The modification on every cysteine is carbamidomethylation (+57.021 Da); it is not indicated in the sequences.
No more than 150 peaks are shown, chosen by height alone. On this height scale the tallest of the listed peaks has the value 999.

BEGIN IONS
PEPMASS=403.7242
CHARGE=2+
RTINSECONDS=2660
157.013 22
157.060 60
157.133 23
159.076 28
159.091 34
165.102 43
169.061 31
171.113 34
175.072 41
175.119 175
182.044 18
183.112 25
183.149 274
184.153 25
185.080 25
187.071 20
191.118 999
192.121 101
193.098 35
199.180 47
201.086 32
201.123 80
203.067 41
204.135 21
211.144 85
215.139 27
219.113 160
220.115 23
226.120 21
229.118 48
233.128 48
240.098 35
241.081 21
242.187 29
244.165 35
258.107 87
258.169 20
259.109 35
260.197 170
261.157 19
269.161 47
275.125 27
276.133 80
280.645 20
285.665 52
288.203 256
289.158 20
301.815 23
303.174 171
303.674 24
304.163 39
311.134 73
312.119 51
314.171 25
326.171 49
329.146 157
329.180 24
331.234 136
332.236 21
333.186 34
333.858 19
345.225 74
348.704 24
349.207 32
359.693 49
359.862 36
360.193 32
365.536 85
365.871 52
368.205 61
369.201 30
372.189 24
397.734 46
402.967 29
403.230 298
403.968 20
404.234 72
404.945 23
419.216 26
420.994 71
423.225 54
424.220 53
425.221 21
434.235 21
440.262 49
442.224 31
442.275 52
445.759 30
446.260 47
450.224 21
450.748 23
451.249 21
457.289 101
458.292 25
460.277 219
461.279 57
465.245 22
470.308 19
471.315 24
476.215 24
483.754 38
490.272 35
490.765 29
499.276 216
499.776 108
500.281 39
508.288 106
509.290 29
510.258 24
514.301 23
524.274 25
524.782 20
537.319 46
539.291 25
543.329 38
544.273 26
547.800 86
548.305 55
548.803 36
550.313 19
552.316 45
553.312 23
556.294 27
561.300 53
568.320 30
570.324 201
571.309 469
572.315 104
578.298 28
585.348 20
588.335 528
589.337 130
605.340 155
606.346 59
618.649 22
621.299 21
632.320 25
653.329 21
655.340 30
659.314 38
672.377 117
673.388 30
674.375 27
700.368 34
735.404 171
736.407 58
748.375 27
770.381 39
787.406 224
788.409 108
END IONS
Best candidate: AFQEALK
Chance of being right: 0.98
Modified residues: none
Molecular formula: C37H59N9O11
Theoretical neutral mass: 805.4334 Da
Bonds covered: 5 of 6
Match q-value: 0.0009
Protein's organism: Aquifex aeolicus
Peak identities:
- a2, 191.118
- a2 isotope, 192.121
- b2, 219.113
- b2 isotope, 220.115
- y2-H2O, 242.187
- y2, 260.197
- y5-H2O++, 285.665
- int. QEA-H2O, 311.134
- int. EAL, 314.171
- int. QEA, 329.146
- y3, 331.234
- y3 isotope, 332.236
- y6-NH3++, 359.693
- y6-NH3++ isotope, 360.193
- y6++, 368.205
- y4, 460.277
- y4 isotope, 461.279
- b4, 476.215
- y5-H2O, 570.324
- y5-NH3, 571.309
- y5-NH3 isotope, 572.315
- y5, 588.335
- y5 isotope, 589.337
- y6, 735.404
- y6 isotope, 736.407

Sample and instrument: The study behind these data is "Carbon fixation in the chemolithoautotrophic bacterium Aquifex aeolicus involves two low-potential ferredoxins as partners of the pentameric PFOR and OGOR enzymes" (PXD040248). The biological source of the sample is Aquifex aeolicus. The digestion used trypsin. Spectra from Q Exactive, fragmentation method HCD.